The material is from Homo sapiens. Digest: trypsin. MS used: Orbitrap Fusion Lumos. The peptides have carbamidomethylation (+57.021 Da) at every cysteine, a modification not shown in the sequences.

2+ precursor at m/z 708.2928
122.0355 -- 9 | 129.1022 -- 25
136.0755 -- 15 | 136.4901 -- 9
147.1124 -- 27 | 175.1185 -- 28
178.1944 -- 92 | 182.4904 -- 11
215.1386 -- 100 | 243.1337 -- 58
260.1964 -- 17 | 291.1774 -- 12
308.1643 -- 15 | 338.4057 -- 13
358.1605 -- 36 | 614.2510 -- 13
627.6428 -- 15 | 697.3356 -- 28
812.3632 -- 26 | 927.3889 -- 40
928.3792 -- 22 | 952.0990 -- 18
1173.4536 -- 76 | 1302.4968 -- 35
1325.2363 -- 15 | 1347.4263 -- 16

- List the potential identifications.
  IEDMDDNCYLK (secure)

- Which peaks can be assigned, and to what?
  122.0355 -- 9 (?) | 129.1022 -- 25 (y1-H2O)
136.0755 -- 15 (immonium Y) | 136.4901 -- 9 (?)
147.1124 -- 27 (y1) | 175.1185 -- 28 (?)
178.1944 -- 92 (?) | 182.4904 -- 11 (?)
215.1386 -- 100 (a2) | 243.1337 -- 58 (b2)
260.1964 -- 17 (y2) | 291.1774 -- 12 (?)
308.1643 -- 15 (?) | 338.4057 -- 13 (?)
358.1605 -- 36 (b3) | 614.2510 -- 13 (?)
627.6428 -- 15 (?) | 697.3356 -- 28 (y5)
812.3632 -- 26 (y6) | 927.3889 -- 40 (y7)
928.3792 -- 22 (?) | 952.0990 -- 18 (?)
1173.4536 -- 76 (y9) | 1302.4968 -- 35 (y10)
1325.2363 -- 15 (?) | 1347.4263 -- 16 (?)

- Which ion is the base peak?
  Peak at m/z 215.1386, assigned a2: the first 2 residues (IE), charge 1+, minus CO.

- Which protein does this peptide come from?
  CD48 antigen (CD48, P09326), residues 141 to 151.

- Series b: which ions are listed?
  b2 and b3.